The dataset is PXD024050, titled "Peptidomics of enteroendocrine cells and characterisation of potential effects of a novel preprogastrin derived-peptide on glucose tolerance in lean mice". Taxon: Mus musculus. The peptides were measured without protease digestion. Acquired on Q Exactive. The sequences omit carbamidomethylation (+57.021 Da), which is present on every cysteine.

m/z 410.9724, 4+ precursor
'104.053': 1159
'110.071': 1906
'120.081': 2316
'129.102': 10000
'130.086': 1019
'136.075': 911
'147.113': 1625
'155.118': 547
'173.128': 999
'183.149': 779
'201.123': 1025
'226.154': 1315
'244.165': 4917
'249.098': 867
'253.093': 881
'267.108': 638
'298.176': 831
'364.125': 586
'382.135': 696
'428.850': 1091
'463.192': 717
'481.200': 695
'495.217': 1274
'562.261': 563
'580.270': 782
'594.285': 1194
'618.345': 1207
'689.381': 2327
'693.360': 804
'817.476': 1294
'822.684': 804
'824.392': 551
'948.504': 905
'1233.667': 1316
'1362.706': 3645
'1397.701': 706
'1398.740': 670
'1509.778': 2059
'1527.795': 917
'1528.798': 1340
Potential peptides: {"IEHDVVMKASSSLPK": "99%"}
Mods: none
Elemental formula: C71H121N19O23S
Monoisotopic mass: 1639.8603 Da
Intensity explained: 77%
Bonds covered: 10 of 14
From protein: Leydig cell tumor 10 kDa protein homolog (D8Ertd738e, Q8R1F0)
Protein positions: 58-72
Protein's organism: Mus musculus
Neutral mass: 1639.860 Da
Order not shown by the fragments: H3-D4, S10-L13
What each peak is: 104.053: Imm-M; 110.071: Imm-H; 129.102: y1-H2O+; 130.086: y1-NH3+; 147.113: y1+; 173.128: SL-CO internal; 201.123: SL internal; 226.154: y2-H2O+; 244.165: y2+; 249.098: EH-H2O internal; 253.093: HD internal; 267.108: EH internal; 298.176: SLP internal; 364.125: EHD-H2O internal; 382.135: EHD internal; 481.200: EHDV internal; 495.217: b4+; 594.285: b5+; 618.345: y6+; 689.381: y7+; 693.360: b6+; 817.476: y8+; 824.392: b7+; 948.504: y9+; 1397.701: b13+; 1398.740: y13+; 1509.778: y14-H2O+; 1527.795: y14+; 1528.798: y14+ isotope